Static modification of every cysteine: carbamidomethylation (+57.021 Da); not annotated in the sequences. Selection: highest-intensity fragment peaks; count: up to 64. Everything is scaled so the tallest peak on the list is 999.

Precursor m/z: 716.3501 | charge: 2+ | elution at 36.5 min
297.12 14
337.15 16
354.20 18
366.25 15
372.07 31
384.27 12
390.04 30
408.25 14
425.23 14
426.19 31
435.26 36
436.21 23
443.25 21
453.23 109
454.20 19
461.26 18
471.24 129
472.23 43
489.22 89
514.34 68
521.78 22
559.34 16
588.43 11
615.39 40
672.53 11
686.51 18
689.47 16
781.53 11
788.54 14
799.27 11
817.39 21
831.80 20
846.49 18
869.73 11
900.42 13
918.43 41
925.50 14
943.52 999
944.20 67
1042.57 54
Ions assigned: 372.07 = b5-H2O+ | 471.24 = b6-H2O+ | 489.22 = b6+ | 514.34 = y4+ | 521.78 = y9++ | 615.39 = y5+ | 817.39 = b9+ | 918.43 = b10+ | 943.52 = y8+ | 1042.57 = y9+
Proposed peptide: GSSSAVPCATPELR
Estimated probability: 90%
Elemental formula: C58H98N18O22S
Monoisotopic mass: 1430.6824 Da
Bonds covered: 4 of 13
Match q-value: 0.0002
Protein match: Reticulon-4 receptor-like 1 (Rtn4rl1, Q8K0S5)
Protein's organism: Mus musculus
Observed mass: 1430.686 Da

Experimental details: The study's record names Mus musculus and Rattus norvegicus. Brain or neuron membrane fractions solubilized in CL-91, affinity-purified, run briefly on SDS-PAGE, lanes cut in two sections, in-gel trypsin digest; nanoLC C18, acetic acid/acetonitrile gradient, Orbitrap Elite (CID top10) or Q Exactive HF-X (HCD top25), positive mode. Experimental condition: material: brain membrane fraction; treatment: affinity purification with anti-NRX1-3; method: Orbitrap Elite, CID top10. The enzyme used for digestion was trypsin. Frag. method: CID. Fragments were measured at unit resolution, so match them within 0.5 m/z.